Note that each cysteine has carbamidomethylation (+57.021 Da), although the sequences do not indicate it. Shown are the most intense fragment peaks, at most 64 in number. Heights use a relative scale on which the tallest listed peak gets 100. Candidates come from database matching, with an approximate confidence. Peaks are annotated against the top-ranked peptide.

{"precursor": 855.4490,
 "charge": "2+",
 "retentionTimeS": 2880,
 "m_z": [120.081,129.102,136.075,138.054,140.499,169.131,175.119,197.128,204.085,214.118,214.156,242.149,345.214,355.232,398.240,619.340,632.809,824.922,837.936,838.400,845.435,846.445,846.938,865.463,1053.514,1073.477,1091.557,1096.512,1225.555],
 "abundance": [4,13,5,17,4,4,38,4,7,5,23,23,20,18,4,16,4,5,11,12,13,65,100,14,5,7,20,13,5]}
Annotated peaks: precursor-17^2 (846.938), precursor-18^2 (846.445), y1 (175.119), b2 (242.149), a2 (214.156), y10 (1091.557), b3 (355.232), b5 (619.340), y8 (865.463), b7 (845.435), y11-17 (1225.555), b11^2 (632.809)
Assignment: QLLIEPEGQPHVATR + a sodium ion in place of a proton (+21.982 Da) (site open) - 0.40

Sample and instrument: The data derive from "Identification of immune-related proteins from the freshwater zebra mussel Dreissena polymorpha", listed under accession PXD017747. Sample from Dreissena polymorpha. The proteins were cleaved with trypsin. Instrument | Q Exactive HF.